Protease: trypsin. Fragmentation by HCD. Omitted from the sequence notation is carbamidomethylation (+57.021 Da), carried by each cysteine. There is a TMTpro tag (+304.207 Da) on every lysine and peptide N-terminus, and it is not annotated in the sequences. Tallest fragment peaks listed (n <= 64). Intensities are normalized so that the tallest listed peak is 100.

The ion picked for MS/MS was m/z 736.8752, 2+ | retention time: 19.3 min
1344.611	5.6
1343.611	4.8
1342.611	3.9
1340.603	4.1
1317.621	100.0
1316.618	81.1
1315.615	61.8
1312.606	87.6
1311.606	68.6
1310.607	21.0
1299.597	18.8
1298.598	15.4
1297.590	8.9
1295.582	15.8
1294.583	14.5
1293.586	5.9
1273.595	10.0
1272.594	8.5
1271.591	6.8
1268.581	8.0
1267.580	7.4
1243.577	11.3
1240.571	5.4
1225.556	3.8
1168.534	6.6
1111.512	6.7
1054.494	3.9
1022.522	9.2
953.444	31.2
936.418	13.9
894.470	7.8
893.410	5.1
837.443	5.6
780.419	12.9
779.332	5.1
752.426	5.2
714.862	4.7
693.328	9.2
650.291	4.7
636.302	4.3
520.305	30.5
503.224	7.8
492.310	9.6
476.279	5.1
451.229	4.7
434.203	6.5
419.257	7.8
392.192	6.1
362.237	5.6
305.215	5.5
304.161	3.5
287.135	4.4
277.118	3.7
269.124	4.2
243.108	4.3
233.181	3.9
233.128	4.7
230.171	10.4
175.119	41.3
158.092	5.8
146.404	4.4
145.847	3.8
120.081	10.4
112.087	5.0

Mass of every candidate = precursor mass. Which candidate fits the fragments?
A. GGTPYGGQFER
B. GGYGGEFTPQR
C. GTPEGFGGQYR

Answer: A (GGTPYGGQFER). Matches (b and y ions) = 15 for A, 5 for B and 3 for C.

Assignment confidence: 0.99
Peaks accounted for: y1 at 175.119, y2 at 304.161, y3 at 451.229, y5 at 636.302, y6 at 693.328, y8 at 953.444, y9 at 1054.494, y10 at 1111.512, b1 at 362.237, b2 at 419.257, b3 at 520.305, b5 at 780.419, b6 at 837.443, b7 at 894.470, b8 at 1022.522, y1-NH3 at 158.092, y2-NH3 at 287.135, y3-NH3 at 434.203, y8-NH3 at 936.418, a3 at 492.310, a5 at 752.426, internal-GGQ at 243.108, internal-PYGGQ at 503.224, internal-PYGGQF at 650.291, imm. R-NH3 at 112.087, imm. F at 120.081, intact tag at 305.215